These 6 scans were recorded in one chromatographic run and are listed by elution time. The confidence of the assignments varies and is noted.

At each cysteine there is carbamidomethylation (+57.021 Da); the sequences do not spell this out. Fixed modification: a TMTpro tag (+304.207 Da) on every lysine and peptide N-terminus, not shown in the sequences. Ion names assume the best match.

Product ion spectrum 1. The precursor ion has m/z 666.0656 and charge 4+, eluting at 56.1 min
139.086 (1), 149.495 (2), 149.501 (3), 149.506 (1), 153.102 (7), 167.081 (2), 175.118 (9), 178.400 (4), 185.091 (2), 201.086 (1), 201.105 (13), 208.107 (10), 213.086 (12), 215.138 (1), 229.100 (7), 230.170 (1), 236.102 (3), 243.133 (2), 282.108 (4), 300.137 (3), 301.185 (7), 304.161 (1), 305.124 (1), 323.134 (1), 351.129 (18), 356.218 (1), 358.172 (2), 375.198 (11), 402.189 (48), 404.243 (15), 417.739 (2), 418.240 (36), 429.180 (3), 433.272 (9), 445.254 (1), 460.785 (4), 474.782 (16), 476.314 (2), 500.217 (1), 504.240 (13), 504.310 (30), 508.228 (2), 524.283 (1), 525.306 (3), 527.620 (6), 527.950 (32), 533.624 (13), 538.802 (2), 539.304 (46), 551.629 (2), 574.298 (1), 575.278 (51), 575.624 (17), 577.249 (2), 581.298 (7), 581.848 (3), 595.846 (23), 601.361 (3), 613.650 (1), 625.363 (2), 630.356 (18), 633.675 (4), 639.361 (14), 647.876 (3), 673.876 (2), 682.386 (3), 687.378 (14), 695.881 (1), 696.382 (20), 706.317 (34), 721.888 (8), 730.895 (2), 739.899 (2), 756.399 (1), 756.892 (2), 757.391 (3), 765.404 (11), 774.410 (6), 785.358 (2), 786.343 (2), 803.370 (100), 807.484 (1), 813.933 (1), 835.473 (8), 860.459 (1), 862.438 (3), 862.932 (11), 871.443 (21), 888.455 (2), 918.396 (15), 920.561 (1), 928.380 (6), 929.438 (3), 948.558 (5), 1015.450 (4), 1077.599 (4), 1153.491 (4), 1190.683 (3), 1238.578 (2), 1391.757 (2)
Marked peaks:
| m/z | ion |
|---|---|
| 175.118 | y(1)+ +R |
| 304.161 | y(2)+ +E |
| 375.198 | y(3)+ +A |
| 504.240 | y(4)+ +E |
| 575.278 | y(5)+ +A |
| 706.317 | y(6)+ +M |
| 803.370 | y(7)+ +P |
| 402.189 | y(7)++ |
| 918.396 | y(8)+ +D |
| 1015.450 | y(9)+ +P |
| 508.228 | y(9)++ |
| 433.272 | b(1)+ +Q |
| 504.310 | b(2)+ +A |
| 601.361 | b(3)+ +P |
| 835.473 | b(5)+ +PH |
| 418.240 | b(5)++ |
| 948.558 | b(6)+ +I |
| 474.782 | b(6)++ |
| 1077.599 | b(7)+ +E |
| 539.304 | b(7)++ |
| 1190.683 | b(8)+ +L |
| 595.846 | b(8)++ |
| 639.361 | b(9)++ +S |
| 1391.757 | b(10)+ +N |
| 696.382 | b(10)++ |
| 739.899 | b(11)++ +S |
| 929.438 | b(14)++ +S(ph)PD |
| 358.172 | y(3)-NH3+ |
| 785.358 | y(7)-H2O+ |
| 786.343 | y(7)-NH3+ |
| 630.356 | b(9)-H2O++ |
| 687.378 | b(10)-H2O++ |
| 730.895 | b(11)-H2O++ |
| 774.410 | b(12)-H3PO4++ |
| 476.314 | a(2)+ |
| 920.561 | a(6)+ |
| 185.091 | int PD-CO |
| 201.086 | int AE |
| 201.105 | int PM-CO |
| 213.086 | int PD |
| 215.138 | int IE-CO |
| 229.100 | int PM |
| 243.133 | int IE |
| 300.137 | int PMA |
| 356.218 | int IEL |
| 429.180 | int PMAE |
| 445.254 | int PPHI |
| 500.217 | int PMAEA |
| 574.298 | int PPHIE |
Candidate: QAPPHIELSNSS(ph)PDPMAEAER isolated at M+1 - moderate, 75%; else QAPPHIELSNS(ph)SPDPMAEAER isolated at M+1 - very low, 15%; else QAPPHIELS(ph)NSSPDPMAEAER isolated at M+1 - very low, 5%
The peaks do not settle the modification site.
Protein match: PALM2-AKAP2 fusion protein (PALM2AKAP2, Q9Y2D5); Protein positions: 341-361

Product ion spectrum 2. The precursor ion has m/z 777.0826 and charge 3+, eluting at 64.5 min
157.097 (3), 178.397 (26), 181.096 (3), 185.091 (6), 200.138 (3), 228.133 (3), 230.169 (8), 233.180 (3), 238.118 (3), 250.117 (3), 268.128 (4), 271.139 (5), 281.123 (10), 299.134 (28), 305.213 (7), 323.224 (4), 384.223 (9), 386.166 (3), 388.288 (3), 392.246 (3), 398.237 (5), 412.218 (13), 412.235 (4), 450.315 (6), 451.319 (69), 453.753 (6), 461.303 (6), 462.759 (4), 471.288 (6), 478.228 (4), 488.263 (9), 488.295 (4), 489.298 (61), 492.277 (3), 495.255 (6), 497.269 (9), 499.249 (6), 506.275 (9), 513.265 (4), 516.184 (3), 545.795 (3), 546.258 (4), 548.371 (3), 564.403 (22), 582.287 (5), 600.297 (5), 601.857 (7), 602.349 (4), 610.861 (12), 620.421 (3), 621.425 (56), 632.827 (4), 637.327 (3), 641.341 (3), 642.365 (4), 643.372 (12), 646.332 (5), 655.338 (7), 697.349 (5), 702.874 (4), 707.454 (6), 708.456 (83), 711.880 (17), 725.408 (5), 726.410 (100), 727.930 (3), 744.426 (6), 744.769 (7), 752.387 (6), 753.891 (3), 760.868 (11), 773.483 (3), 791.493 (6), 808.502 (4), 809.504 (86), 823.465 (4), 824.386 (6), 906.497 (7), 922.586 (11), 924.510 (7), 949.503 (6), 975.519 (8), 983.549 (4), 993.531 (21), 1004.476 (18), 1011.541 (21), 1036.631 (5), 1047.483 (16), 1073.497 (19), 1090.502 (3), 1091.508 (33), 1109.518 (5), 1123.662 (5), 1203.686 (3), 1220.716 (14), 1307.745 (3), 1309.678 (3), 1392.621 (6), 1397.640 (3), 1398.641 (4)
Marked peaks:
| m/z | ion |
|---|---|
| 451.319 | y(1)+ +K |
| 564.403 | y(2)+ +L |
| 621.425 | y(3)+ +G |
| 708.456 | y(4)+ +S |
| 809.504 | y(5)+ +T |
| 922.586 | y(6)+ +L |
| 1036.631 | y(7)+ +N |
| 1123.662 | y(8)+ +S |
| 1220.716 | y(9)+ +P |
| 610.861 | y(9)++ |
| 1307.745 | y(10)+ +S |
| 489.298 | b(2)+ +PS |
| 643.372 | b(4)+ +PG |
| 824.386 | b(5)+ +T(ph) |
| 1109.518 | b(8)+ +PTS |
| 791.493 | y(5)-H2O+ |
| 1203.686 | y(9)-NH3+ |
| 601.857 | y(9)-H2O++ |
| 602.349 | y(9)-NH3++ |
| 471.288 | b(2)-H2O+ |
| 726.410 | b(5)-H3PO4+ |
| 823.465 | b(6)-H3PO4+ |
| 924.510 | b(7)-H3PO4+ |
| 1004.476 | b(7)-H2O+ |
| 1011.541 | b(8)-H3PO4+ |
| 1091.508 | b(8)-H2O+ |
| 1309.678 | b(11)-H3PO4+ |
| 461.303 | a(2)+ |
| 744.426 | parent-H3PO4+++ |
| 157.097 | int SP-CO |
| 185.091 | int SP |
| 200.138 | int NL-CO |
| 228.133 | int NL |
| 281.123 | int PSN-H2O |
| 299.134 | int PSN |
| 386.166 | int SPSN |
| 412.218 | int PSNL |
| 513.265 | int PSNLT |
| 600.297 | int PSNLTS |
| 305.213 | whole tag |
Candidate: PSPGT(ph)PTSPSNLTSGLK - very high, 99%
Monoisotopic mass: 2328.2223 Da; Protein match: Regulation of nuclear pre-mRNA domain-containing protein 2 (RPRD2, Q5VT52); Protein positions: 478-494

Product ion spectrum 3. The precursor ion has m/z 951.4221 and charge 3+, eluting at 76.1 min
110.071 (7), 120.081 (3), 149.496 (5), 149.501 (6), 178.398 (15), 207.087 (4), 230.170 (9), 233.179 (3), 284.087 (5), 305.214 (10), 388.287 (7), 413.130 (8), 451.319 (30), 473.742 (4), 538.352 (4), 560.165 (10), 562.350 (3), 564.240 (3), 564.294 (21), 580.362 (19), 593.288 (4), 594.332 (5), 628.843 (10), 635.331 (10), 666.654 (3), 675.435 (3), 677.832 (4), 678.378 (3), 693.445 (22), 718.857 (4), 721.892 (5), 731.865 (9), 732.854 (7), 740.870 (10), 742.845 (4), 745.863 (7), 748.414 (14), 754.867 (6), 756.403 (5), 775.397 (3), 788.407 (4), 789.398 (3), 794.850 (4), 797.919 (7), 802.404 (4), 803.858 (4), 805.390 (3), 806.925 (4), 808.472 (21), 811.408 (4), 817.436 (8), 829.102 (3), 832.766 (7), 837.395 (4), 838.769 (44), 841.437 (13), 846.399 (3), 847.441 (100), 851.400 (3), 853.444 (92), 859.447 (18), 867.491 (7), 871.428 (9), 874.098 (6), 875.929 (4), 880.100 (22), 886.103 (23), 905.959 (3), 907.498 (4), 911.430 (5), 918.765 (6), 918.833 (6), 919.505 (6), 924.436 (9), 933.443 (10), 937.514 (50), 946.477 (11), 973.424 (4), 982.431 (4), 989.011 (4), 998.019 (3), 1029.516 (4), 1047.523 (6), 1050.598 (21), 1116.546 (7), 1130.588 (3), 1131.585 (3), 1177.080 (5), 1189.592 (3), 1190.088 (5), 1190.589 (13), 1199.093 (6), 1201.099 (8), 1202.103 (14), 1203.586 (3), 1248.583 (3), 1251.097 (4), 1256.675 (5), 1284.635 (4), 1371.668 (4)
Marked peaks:
| m/z | ion |
|---|---|
| 451.319 | y(1)+ +K |
| 580.362 | y(2)+ +E |
| 693.445 | y(3)+ +L |
| 808.472 | y(4)+ +D |
| 937.514 | y(5)+ +E |
| 1050.598 | y(6)+ +I |
| 594.332 | y(7)++ +H |
| 677.832 | y(8)++ +S(ph) |
| 564.294 | b(3)+ +GSD |
| 635.331 | b(4)+ +A |
| 748.414 | b(5)+ +L |
| 562.350 | y(2)-H2O+ |
| 675.435 | y(3)-H2O+ |
| 919.505 | y(5)-H2O+ |
| 1256.675 | y(8)-H3PO4+ |
| 628.843 | y(8)-H3PO4++ |
| 678.378 | y(9)-H3PO4++ |
| 718.857 | y(9)-NH3++ |
| 721.892 | y(10)-H3PO4++ |
| 805.390 | y(11)-H3PO4++ |
| 817.436 | b(6)-H3PO4+ |
| 946.477 | b(7)-H3PO4+ |
| 1047.523 | b(8)-H3PO4+ |
| 918.765 | parent-H3PO4+++ |
| 110.071 | imm H |
| 305.214 | whole tag |
Candidate: GSDALS(ph)ETS(ph)SVS(ph)HIEDLEK - moderate, 80%; else GSDALS(ph)ETSS(ph)VS(ph)HIEDLEK - very low, 15%
The peaks do not settle the modification site.
Protein match: Pyridoxal-dependent decarboxylase domain-containing protein 1 (PDXDC1, Q6P996); Protein positions: 713-731

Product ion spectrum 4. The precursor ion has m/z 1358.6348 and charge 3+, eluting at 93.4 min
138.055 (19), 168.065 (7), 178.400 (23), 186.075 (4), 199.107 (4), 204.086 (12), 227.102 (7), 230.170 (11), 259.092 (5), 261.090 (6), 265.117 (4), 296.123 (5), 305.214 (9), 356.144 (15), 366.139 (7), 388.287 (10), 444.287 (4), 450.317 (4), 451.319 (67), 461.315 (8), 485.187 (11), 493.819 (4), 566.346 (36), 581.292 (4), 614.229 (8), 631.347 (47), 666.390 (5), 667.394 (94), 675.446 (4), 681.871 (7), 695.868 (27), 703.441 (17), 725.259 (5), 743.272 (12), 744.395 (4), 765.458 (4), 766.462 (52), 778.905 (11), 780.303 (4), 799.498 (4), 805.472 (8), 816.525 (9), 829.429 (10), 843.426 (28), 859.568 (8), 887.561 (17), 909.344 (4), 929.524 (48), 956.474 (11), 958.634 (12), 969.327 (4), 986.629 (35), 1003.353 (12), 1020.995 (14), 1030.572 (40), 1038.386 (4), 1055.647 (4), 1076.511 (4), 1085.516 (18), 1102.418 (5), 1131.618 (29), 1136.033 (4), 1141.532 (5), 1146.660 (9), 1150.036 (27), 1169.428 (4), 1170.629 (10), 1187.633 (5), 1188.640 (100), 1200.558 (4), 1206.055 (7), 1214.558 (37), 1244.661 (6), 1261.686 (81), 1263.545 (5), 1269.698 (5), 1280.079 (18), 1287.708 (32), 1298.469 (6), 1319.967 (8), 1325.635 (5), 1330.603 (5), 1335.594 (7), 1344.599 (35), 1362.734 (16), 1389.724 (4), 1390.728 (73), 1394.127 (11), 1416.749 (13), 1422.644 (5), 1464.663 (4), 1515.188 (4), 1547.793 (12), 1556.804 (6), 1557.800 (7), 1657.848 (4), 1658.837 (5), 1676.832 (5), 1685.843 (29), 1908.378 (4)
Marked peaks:
| m/z | ion |
|---|---|
| 451.319 | y(1)+ +K |
| 566.346 | y(2)+ +D |
| 667.394 | y(3)+ +T |
| 766.462 | y(4)+ +V |
| 929.524 | y(5)+ +Y |
| 1030.572 | y(6)+ +T |
| 1131.618 | y(7)+ +T |
| 1188.640 | y(8)+ +G |
| 1287.708 | y(9)+ +V |
| 1416.749 | y(10)+ +E |
| 1547.793 | y(11)+ +M |
| 1676.832 | y(12)+ +E |
| 461.315 | b(1)+ +R |
| 703.441 | b(3)+ +LE |
| 816.525 | b(4)+ +L |
| 887.561 | b(5)+ +A |
| 444.287 | b(5)++ |
| 986.629 | b(6)+ +V |
| 493.819 | b(6)++ |
| 1146.660 | b(7)+ +C |
| 1261.686 | b(8)+ +D |
| 631.347 | b(8)++ |
| 1390.728 | b(9)+ +E |
| 695.868 | b(9)++ |
| 744.395 | b(10)++ +P |
| 1263.545 | b(18)++ |
| 1170.629 | y(8)-H2O+ |
| 1269.698 | y(9)-H2O+ |
| 1658.837 | y(12)-H2O+ |
| 799.498 | b(4)-NH3+ |
| 1244.661 | b(8)-NH3+ |
| 1556.804 | b(11)-H3PO4+ |
| 778.905 | b(11)-H3PO4++ |
| 1685.843 | b(12)-H3PO4+ |
| 843.426 | b(12)-H3PO4++ |
| 956.474 | b(14)-H3PO4++ |
| 1020.995 | b(15)-H3PO4++ |
| 1085.516 | b(16)-H3PO4++ |
| 1150.036 | b(17)-H3PO4++ |
| 1214.558 | b(18)-H3PO4++ |
| 1280.079 | b(19)-H3PO4++ |
| 1344.599 | b(20)-H3PO4++ |
| 1394.127 | b(21)-H3PO4++ |
| 1422.644 | b(22)-H3PO4++ |
| 675.446 | a(3)+ |
| 859.568 | a(5)+ |
| 958.634 | a(6)+ |
| 1362.734 | a(9)+ |
| 1325.635 | parent-H3PO4+++ |
| 199.107 | int EP-CO |
| 227.102 | int EP |
| 259.092 | int EE |
| 261.090 | int EM |
| 265.117 | int TY |
| 356.144 | int EPE |
| 485.187 | int EPEE |
| 614.229 | int PEEEE |
| 743.272 | int PEEEEE |
| 305.214 | whole tag |
| 1557.800 | b(11)-H3PO4+ isotope |
Candidate: RLELAVCDEPS(ph)EPEEEEEMEVGTTYVTDK isolated at M+1 - very high, 99%
Monoisotopic mass: 4071.8715 Da; Protein match: DNA mismatch repair protein Msh6 (MSH6, P52701); Protein positions: 190-218

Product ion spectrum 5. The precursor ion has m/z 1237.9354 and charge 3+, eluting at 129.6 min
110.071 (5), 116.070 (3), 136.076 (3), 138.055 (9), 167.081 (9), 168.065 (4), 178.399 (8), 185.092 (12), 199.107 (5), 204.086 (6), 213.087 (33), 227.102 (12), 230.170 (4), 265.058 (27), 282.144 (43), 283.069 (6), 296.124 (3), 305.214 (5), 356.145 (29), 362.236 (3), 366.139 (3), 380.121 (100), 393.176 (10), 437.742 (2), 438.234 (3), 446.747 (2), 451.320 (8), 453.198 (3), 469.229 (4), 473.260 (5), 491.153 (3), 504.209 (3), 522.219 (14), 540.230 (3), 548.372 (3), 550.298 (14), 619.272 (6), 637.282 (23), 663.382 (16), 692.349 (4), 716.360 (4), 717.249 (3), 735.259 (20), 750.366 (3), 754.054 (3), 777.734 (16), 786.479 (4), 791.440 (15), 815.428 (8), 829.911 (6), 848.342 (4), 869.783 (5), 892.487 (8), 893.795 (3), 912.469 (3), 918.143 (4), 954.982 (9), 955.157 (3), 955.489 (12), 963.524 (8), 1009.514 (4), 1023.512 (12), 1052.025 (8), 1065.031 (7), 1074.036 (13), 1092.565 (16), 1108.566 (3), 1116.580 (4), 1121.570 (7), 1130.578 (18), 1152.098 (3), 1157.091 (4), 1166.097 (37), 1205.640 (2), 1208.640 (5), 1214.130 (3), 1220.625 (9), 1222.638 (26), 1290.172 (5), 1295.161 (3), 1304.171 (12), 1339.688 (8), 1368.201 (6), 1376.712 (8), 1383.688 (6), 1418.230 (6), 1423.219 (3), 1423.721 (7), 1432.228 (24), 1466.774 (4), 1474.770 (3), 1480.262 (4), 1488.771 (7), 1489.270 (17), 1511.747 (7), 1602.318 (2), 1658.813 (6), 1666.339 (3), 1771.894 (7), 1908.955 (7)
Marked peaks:
| m/z | ion |
|---|---|
| 116.070 | y(1)+ +P |
| 283.069 | y(2)+ +S(ph) |
| 380.121 | y(3)+ +P |
| 735.259 | y(6)+ +PEE |
| 848.342 | y(7)+ +L |
| 362.236 | b(1)+ +G |
| 550.298 | b(3)+ +GM |
| 663.382 | b(4)+ +I |
| 791.440 | b(5)+ +Q |
| 892.487 | b(6)+ +T |
| 963.524 | b(7)+ +A |
| 1092.565 | b(8)+ +E |
| 1220.625 | b(9)+ +Q |
| 1383.688 | b(10)+ +Y |
| 1511.747 | b(11)+ +Q |
| 1658.813 | b(12)+ +F |
| 1771.894 | b(13)+ +L |
| 1908.955 | b(14)+ +H |
| 954.982 | b(14)++ |
| 1023.512 | b(15)++ +H |
| 1074.036 | b(16)++ +T |
| 1130.578 | b(17)++ +L |
| 1166.097 | b(18)++ +A |
| 1222.638 | b(19)++ +L |
| 1304.171 | b(20)++ +Y |
| 1339.688 | b(21)++ +A |
| 1368.201 | b(22)++ +G |
| 1432.228 | b(23)++ +Q |
| 1488.771 | b(24)++ +L |
| 1666.339 | b(27)++ +PEE |
| 185.092 | y(2)-H3PO4+ |
| 265.058 | y(2)-H2O+ |
| 282.144 | y(3)-H3PO4+ |
| 491.153 | y(4)-H2O+ |
| 540.230 | y(5)-H3PO4+ |
| 637.282 | y(6)-H3PO4+ |
| 717.249 | y(6)-H2O+ |
| 750.366 | y(7)-H3PO4+ |
| 1065.031 | b(16)-H2O++ |
| 1121.570 | b(17)-H2O++ |
| 1157.091 | b(18)-H2O++ |
| 1214.130 | b(19)-NH3++ |
| 1295.161 | b(20)-H2O++ |
| 1423.219 | b(23)-H2O++ |
| 1423.721 | b(23)-NH3++ |
| 1480.262 | b(24)-NH3++ |
| 199.107 | int PE-CO |
| 227.102 | int PE |
| 356.145 | int PEE |
| 453.198 | int PEEP |
| 469.229 | int LPEE |
| 110.071 | imm H |
| 136.076 | imm Y |
| 305.214 | whole tag |
| 955.489 | b(14)++ isotope |
| 1489.270 | b(24)++ isotope |
Candidate: GGMIQTAEQYQFLHHTLALYAGQLPEEPS(ph)P isolated at M+1 - very high, 99%
Monoisotopic mass: 3709.7812 Da; Protein match: Tyrosine-protein phosphatase non-receptor type 7 (PTPN7, P35236); Protein positions: 331-360

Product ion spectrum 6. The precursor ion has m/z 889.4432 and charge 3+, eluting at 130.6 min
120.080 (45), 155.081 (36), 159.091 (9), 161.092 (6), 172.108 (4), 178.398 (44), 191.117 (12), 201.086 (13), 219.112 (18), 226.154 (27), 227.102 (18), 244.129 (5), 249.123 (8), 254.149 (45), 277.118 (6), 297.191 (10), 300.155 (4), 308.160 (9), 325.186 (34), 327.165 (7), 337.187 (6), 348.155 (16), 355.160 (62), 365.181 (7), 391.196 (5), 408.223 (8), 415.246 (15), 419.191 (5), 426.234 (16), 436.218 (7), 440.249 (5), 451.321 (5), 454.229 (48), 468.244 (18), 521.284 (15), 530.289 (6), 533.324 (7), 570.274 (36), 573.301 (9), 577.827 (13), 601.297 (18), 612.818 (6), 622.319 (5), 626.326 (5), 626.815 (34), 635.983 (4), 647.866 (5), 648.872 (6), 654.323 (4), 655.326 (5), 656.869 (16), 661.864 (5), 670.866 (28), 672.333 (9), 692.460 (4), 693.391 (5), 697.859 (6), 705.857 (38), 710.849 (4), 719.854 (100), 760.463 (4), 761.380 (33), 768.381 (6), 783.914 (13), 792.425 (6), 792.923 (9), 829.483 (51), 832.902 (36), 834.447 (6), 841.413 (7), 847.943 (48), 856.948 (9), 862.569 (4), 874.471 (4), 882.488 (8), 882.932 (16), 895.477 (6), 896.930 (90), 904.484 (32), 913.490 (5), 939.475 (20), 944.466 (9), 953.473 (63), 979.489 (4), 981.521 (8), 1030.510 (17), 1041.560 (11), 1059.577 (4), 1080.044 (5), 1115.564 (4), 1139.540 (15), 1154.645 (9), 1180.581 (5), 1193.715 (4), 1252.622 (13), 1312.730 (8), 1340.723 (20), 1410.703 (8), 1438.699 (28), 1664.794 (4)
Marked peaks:
| m/z | ion |
|---|---|
| 161.092 | y(2)+ +AA |
| 308.160 | y(3)+ +F |
| 761.380 | y(8)+ |
| 874.471 | y(9)+ +L |
| 533.324 | b(2)+ +LD |
| 760.463 | b(4)+ +RA |
| 1139.540 | b(7)+ +S(ph)PD |
| 570.274 | b(7)++ |
| 1252.622 | b(8)+ +L |
| 626.815 | b(8)++ |
| 1438.699 | b(9)+ +W |
| 719.854 | b(9)++ |
| 768.381 | b(10)++ +P |
| 1664.794 | b(11)+ +E |
| 832.902 | b(11)++ |
| 896.930 | b(12)++ +Q |
| 953.473 | b(13)++ +L |
| 1030.510 | b(15)++ +PG |
| 1080.044 | b(16)++ +V |
| 1115.564 | b(17)++ +A |
| 419.191 | y(4)-H2O+ |
| 829.483 | b(5)-H3PO4+ |
| 415.246 | b(5)-H3PO4++ |
| 1041.560 | b(7)-H3PO4+ |
| 521.284 | b(7)-H3PO4++ |
| 1154.645 | b(8)-H3PO4+ |
| 577.827 | b(8)-H3PO4++ |
| 1340.723 | b(9)-H3PO4+ |
| 670.866 | b(9)-H3PO4++ |
| 710.849 | b(9)-H2O++ |
| 783.914 | b(11)-H3PO4++ |
| 847.943 | b(12)-H3PO4++ |
| 904.484 | b(13)-H3PO4++ |
| 944.466 | b(13)-H2O++ |
| 981.521 | b(15)-H3PO4++ |
| 1410.703 | a(9)+ |
| 155.081 | int PG |
| 191.117 | int FA-CO |
| 201.086 | int AE |
| 219.112 | int FA |
| 227.102 | int PE |
| 249.123 | int EF-CO |
| 254.149 | int PGV |
| 277.118 | int EF |
| 300.155 | int VAE |
| 325.186 | int PGVA |
| 348.155 | int AEF |
| 355.160 | int PEQ |
| 454.229 | int PGVAE |
| 468.244 | int PEQL |
| 601.297 | int PGVAEF |
| 622.319 | int PEQLPG |
| 120.080 | imm F |
| 159.091 | imm W |
Candidate: LDRAS(ph)PDLWPEQLPGVAEFAA - very high, 99%
Monoisotopic mass: 2665.3114 Da; Protein match: Protein lin-52 homolog (LIN52, Q52LA3); Protein positions: 24-44

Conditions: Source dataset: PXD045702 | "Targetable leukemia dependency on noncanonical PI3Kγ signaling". The sample was prepared from Homo sapiens. Urea lysis, reduction/alkylation, LysC/trypsin digestion, TMTpro-18plex labelling, Fe-NTA phosphopeptide enrichment (mini-phos), StageTip desalting; nanoLC on Accucore C18 column, Orbitrap Fusion Lumos with FAIMSpro, high-resolution MS2. Sample conditions: extract: phosphopeptide enrichment (Fe-NTA). The peptides result from digestion with trypsin. Spectra were acquired by HCD fragmentation; the instrument was Orbitrap Fusion Lumos.